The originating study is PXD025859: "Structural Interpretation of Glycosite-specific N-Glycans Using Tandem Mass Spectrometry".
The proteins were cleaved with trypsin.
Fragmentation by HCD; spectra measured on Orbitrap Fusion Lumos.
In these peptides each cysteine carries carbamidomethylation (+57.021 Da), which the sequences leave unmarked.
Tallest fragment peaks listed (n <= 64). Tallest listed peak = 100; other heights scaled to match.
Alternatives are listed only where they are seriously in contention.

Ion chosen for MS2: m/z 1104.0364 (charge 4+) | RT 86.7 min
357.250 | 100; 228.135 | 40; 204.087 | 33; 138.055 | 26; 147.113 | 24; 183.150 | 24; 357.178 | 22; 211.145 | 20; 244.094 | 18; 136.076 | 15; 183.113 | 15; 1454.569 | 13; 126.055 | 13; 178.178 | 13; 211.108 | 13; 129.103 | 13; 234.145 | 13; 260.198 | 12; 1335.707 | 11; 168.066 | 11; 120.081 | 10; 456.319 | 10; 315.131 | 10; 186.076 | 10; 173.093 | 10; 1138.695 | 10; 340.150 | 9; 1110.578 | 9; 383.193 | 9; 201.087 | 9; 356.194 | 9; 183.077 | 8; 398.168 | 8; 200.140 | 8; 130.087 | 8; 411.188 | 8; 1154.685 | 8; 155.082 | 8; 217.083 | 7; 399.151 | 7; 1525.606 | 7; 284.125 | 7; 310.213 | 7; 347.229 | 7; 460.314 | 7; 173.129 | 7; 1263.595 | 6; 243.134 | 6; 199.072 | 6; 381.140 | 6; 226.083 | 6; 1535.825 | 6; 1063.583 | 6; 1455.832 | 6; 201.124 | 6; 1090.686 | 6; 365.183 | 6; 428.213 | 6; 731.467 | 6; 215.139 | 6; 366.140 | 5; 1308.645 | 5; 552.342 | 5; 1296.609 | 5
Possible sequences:
- LNQ(deam)ATVTSNRPGLFYGQ(deam)CSEICGSNHSFM(ox)PIVLEMVPLK, very low
- LNQ(deam)ATVTSNRPGLFYGQCSEICGSN(deam)HSFM(ox)PIVLEMVPLK, very low
- LNQ(deam)ATVTSN(deam)RPGLFYGQCSEICGSNHSFM(ox)PIVLEMVPLK, very low
- LNQ(deam)ATVTSNRPGLFYGQCSEICGSN(deam)HSFMPIVLEM(ox)VPLK, very low
Measured neutral mass: 4412.116 Da
Marked peaks (first sequence): [(120.081, "immonium F"), (129.103, "y_1-H2O"), (130.087, "y_1-NH3"), (136.076, "immonium Y"), (147.113, "y_1"), (200.140, "a_2"), (211.108, "b_2-NH3"), (228.135, "b_2"), (260.198, "y_2"), (310.213, "int. PIV"), (315.131, "int. NQ(deam)A"), (340.150, "b_3-NH3"), (357.178, "b_3"), (357.250, "y_3"), (411.188, "b_4-NH3"), (428.213, "b_4"), (456.319, "y_4"), (552.342, "int. PIVLE"), (1138.695, "y_10"), (1335.707, "b_13-H2O"), (1455.832, "y_13-CH4SO")]